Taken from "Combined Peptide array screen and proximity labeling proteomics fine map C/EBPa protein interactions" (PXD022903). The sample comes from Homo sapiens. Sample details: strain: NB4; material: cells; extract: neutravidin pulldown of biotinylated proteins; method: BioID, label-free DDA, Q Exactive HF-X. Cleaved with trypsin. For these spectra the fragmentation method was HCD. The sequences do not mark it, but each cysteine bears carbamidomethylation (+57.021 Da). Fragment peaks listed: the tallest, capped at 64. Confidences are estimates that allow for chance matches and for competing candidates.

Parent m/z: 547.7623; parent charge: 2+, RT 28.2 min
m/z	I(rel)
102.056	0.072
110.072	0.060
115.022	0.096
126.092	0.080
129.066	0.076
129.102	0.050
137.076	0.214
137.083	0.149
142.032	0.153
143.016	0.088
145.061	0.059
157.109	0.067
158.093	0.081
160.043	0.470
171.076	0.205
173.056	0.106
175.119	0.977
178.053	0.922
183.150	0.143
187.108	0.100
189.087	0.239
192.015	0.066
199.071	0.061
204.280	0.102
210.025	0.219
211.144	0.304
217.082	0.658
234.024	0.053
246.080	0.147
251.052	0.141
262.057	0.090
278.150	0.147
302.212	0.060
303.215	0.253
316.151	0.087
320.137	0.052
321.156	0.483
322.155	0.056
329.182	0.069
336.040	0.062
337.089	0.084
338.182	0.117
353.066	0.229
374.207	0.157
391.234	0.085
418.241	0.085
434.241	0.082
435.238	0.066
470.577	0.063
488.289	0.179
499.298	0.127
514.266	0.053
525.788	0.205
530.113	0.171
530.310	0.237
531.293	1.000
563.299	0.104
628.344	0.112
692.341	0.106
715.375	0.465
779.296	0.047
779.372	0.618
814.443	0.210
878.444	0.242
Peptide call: TDVSEQLM[Oxidation]R
How sure: 99%
Calculated monoisotopic mass: 1093.5074 Da; Precursor error: +2.4 ppm; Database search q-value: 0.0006; Species: Homo sapiens; Specificity: one end was not made by the enzyme
Assignments:
ion	m/z
immonium E	102.056
y1-H2O	157.109
y1-NH3	158.093
y1	175.119
a2	189.087
b2-H2O	199.071
b2	217.082
b3	316.151
y2	322.155
y3	435.238
y4-CH4SO	499.298
y4	563.299
y5-CH4SO	628.344
y5	692.341
y6-CH4SO	715.375
y6	779.372
y7-CH4SO	814.443
y7	878.444